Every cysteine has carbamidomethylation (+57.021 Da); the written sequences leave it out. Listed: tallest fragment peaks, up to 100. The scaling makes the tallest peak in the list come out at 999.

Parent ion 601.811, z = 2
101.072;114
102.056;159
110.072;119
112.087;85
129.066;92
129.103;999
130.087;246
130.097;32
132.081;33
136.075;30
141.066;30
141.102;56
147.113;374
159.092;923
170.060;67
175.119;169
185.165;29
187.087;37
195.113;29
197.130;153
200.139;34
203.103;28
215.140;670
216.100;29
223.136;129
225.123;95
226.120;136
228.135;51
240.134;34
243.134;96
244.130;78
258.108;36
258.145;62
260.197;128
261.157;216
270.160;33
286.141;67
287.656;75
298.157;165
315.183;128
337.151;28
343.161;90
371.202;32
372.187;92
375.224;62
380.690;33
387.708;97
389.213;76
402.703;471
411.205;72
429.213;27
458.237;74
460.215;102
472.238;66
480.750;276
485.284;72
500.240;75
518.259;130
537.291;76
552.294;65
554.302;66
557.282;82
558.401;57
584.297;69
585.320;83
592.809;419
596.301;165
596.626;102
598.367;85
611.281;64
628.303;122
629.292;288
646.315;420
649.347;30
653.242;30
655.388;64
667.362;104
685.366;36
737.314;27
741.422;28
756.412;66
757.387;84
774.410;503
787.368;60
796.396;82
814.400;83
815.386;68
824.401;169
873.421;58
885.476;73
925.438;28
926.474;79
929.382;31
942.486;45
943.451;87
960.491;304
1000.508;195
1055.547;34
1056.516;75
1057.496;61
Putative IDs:
1. ELWKQEQNK [99%]
Molecular formula: C53H83N15O17
Protein match: Rho GTPase-activating protein 29 (ARHGAP29, Q52LW3)
Organism: Homo sapiens
Precursor neutral mass: 1201.607 Da
Residues the ladder does not order: none
Fragment assignments: [(101.072, "imm Q"), (102.056, "a1"), (129.103, "y1-H2O"), (130.087, "y1-NH3"), (147.113, "y1"), (159.092, "imm W"), (215.140, "a2"), (225.123, "b2-H2O"), (243.134, "b2"), (244.130, "y2-NH3"), (258.108, "internal QE"), (261.157, "y2"), (315.183, "internal WK"), (371.202, "y3-H2O"), (372.187, "y3-NH3"), (387.708, "y6(2+)"), (389.213, "y3"), (411.205, "b3-H2O"), (429.213, "b3"), (472.238, "y7-NH3(2+)"), (480.750, "y7(2+)"), (500.240, "y4-H2O"), (518.259, "y4"), (537.291, "y8(2+)"), (592.809, "parent-H2O(2+)"), (628.303, "y5-H2O"), (629.292, "y5-NH3"), (646.315, "y5"), (667.362, "b5-H2O"), (685.366, "b5"), (756.412, "y6-H2O"), (757.387, "y6-NH3"), (774.410, "y6"), (796.396, "b6-H2O"), (814.400, "b6"), (925.438, "b7-NH3"), (943.451, "y7-NH3"), (960.491, "y7"), (1056.516, "b8")]

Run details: Source species: Homo sapiens. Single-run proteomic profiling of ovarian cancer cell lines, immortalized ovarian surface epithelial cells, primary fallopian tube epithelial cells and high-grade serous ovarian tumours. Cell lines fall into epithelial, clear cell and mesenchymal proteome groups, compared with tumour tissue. Conditions of this sample: material: cell line; strain: PEO1. Cleavage enzyme: trypsin. The spectra were recorded with HCD fragmentation.